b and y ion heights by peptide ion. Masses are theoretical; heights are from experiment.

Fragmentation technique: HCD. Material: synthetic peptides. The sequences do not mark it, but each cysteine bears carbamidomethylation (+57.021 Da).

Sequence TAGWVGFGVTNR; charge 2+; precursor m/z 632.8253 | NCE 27
(173.092 118) "b2"
(175.119 21) "y1"
(230.114 88) "b3"
(289.162 16) "y2"
(347.188 3) "y6 2+"
(390.210 73) "y3"
(416.193 219) "b4"
(425.233 20) "y8 2+"
(489.278 31) "y4"
(515.261 127) "b5"
(518.272 13) "y9 2+"
(546.299 203) "y5"
(546.783 13) "y10 2+"
(572.283 20) "b6"
(582.301 3) "y11 2+"
(693.368 146) "y6"
(719.351 15) "b7"
(750.389 999) "y7"
(776.373 5) "b8"
(849.458 565) "y8"
(875.441 2) "b9"
(1035.537 40) "y9"
(1092.558 161) "y10"

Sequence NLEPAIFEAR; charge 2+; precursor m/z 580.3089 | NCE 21
(175.119 10) "y1"
(228.134 779) "b2"
(246.156 21) "y2"
(318.179 1) "y5 2+"
(353.698 7) "y6 2+"
(357.177 549) "b3"
(375.199 24) "y3"
(402.224 200) "y7 2+"
(454.230 6) "b4"
(466.745 75) "y8 2+"
(522.267 95) "y4"
(523.287 21) "y9 2+"
(525.267 7) "b5"
(635.351 22) "y5"
(638.351 30) "b6"
(706.388 17) "y6"
(785.419 4) "b7"
(803.441 999) "y7"
(914.462 15) "b8"
(932.484 231) "y8"
(1045.568 1) "y9"

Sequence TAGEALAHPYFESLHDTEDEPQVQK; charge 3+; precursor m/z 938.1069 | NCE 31
(147.113 295) "y1"
(173.092 382) "b2"
(230.114 251) "b3"
(275.171 532) "y2"
(359.156 231) "b4"
(374.240 436) "y3"
(430.193 286) "b5"
(543.277 214) "b6"
(599.351 946) "y5"
(614.314 230) "b7"
(644.304 42) "b12 2+"
(663.302 522) "y11 2+"
(687.820 48) "b13 2+"
(728.394 314) "y6"
(751.373 730) "b8"
(763.360 128) "y13 2+"
(812.891 92) "b15 2+"
(827.881 58) "y14 2+"
(843.421 181) "y7"
(870.405 274) "b16 2+"
(901.416 66) "y15 2+"
(920.929 55) "b17 2+"
(972.463 146) "y8"
(982.947 95) "y16 2+"
(985.450 94) "b18 2+"
(1011.489 83) "b10"
(1031.474 999) "y17 2+"
(1042.963 239) "b19 2+"
(1073.511 378) "y9"
(1100.003 309) "y18 2+"
(1107.485 552) "b20 2+"
(1135.522 280) "y19 2+"
(1156.011 71) "b21 2+"
(1158.558 80) "b11"
(1188.538 457) "y10"
(1192.064 149) "y20 2+"
(1220.040 272) "b22 2+"
(1227.582 96) "y21 2+"
(1269.575 95) "b23 2+"
(1287.600 121) "b12"
(1320.614 123) "y23 2+"
(1325.597 278) "y11"
(1374.632 124) "b13"
(1487.717 201) "b14"

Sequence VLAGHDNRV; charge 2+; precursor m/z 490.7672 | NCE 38
(213.160 326) "b2"
(274.187 40) "y2"
(284.197 20) "b3"
(320.662 396) "y5 2+"
(349.172 310) "y6 2+"
(384.691 273) "y7 2+"
(388.230 577) "y3"
(441.233 124) "y8 2+"
(503.257 322) "y4"
(640.316 129) "y5"
(697.338 468) "y6"
(768.375 999) "y7"
(881.459 157) "y8"

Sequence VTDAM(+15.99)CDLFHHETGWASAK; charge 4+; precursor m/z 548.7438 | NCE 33
(147.113 648) "y1"
(201.123 540) "b2"
(218.150 273) "y2"
(305.182 340) "y3"
(376.219 318) "y4"
(387.187 191) "b4"
(493.738 470) "y9 2+"
(562.268 511) "y10 2+"
(602.596 160) "y15 3+"
(619.320 224) "y6"
(626.275 219) "y16 3+"
(635.802 331) "y11 2+"
(664.617 153) "y17 3+"
(692.344 451) "y12 2+"
(720.367 412) "y7"
(749.857 354) "y13 2+"
(829.873 999) "y14 2+"
(849.410 400) "y8"
(903.390 416) "y15 2+"
(938.909 175) "y16 2+"
(986.469 458) "y9"
(996.422 52) "y17 2+"
(1123.528 163) "y10"

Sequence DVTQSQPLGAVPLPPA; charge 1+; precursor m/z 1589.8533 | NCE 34
(187.108 151) "y2"
(215.103 79) "b2"
(284.160 999) "y3"
(316.150 76) "b3"
(397.245 23) "y4"
(444.209 117) "b4"
(494.297 145) "y5"
(531.241 161) "b5"
(593.366 97) "y6"
(659.299 149) "b6"
(756.352 31) "b7"
(869.436 62) "b8"
(926.458 53) "b9"
(931.561 83) "y10"
(997.495 164) "b10"
(1096.563 73) "b11"
(1306.700 12) "b13"

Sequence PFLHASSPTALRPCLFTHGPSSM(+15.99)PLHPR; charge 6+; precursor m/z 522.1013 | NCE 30
(175.119 208) "y1"
(205.119 51) "y3 2+"
(245.128 149) "b2"
(248.139 499) "b4 2+"
(272.172 589) "y2"
(283.658 380) "b5 2+"
(310.187 143) "y5 2+"
(327.174 400) "b6 2+"
(346.511 105) "y9 3+"
(358.213 86) "b3"
(365.519 134) "y10 3+"
(370.690 198) "b7 2+"
(409.231 807) "y3"
(411.205 201) "y11 3+"
(427.221 55) "y7 2+"
(470.737 136) "y8 2+"
(495.271 318) "b4"
(505.259 60) "b10 2+"
(512.598 132) "b14 3+"
(519.263 999) "y9 2+"
(547.774 461) "y10 2+"
(566.309 179) "b5"
(584.948 67) "y15 3+"
(616.304 180) "y11 2+"
(617.299 122) "y16 3+"
(619.367 570) "y5"
(653.341 111) "b6"
(669.333 119) "y17 3+"
(730.707 206) "y19 3+"
(740.362 204) "y13 2+"
(740.373 204) "b7"
(764.389 229) "y20 3+"
(768.393 137) "b14 2+"
(796.740 200) "y21 3+"
(824.935 106) "b15 2+"
(898.469 86) "b16 2+"

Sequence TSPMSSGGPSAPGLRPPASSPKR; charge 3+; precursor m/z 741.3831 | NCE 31
(175.119 108) "y1"
(189.087 50) "b2"
(286.140 24) "b3"
(631.870 202) "y12 2+"
(667.389 51) "y13 2+"
(705.287 19) "b8"
(710.905 15) "y14 2+"
(759.431 307) "y15 2+"
(787.942 262) "y16 2+"
(816.452 406) "y17 2+"
(839.473 42) "y8"
(859.968 494) "y18 2+"
(903.484 999) "y19 2+"
(969.005 314) "y20 2+"
(1017.531 209) "y21 2+"
(1114.483 17) "b13"